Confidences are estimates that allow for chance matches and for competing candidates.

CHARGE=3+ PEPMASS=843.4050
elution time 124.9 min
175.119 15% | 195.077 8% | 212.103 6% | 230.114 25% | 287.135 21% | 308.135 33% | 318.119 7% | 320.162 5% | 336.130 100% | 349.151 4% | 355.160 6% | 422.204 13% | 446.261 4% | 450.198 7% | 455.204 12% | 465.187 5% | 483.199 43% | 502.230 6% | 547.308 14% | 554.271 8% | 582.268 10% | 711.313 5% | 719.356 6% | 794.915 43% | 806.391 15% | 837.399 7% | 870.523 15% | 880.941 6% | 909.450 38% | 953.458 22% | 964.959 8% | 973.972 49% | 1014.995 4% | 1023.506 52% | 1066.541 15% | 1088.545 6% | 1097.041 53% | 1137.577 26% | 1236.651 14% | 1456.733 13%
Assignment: TN(-17.03)HFVEGGDFGNREDQINNLLR (confidence 0.40)
Annotation: y1 = 175.12, a3 = 308.14, b3-H2O = 318.12, b3 = 336.13, a4 = 455.20, b4-H2O = 465.19, b4 = 483.20, a5 = 554.27, b5 = 582.27, b6 = 711.31, y13^2 = 794.92, prec-H2O^3 = 837.40, y7 = 870.52, y15^2 = 880.94, y16^2 = 909.45, y17-H2O^2 = 964.96, y17^2 = 973.97, y18-NH3^2 = 1015.00, y18^2 = 1023.51, y19^2 = 1097.04

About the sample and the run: Species in the dataset: Caenorhabditis elegans and Homo sapiens. Enzymatic digestion was performed using trypsin. Spectra were acquired by HCD fragmentation; the instrument was Q Exactive HF.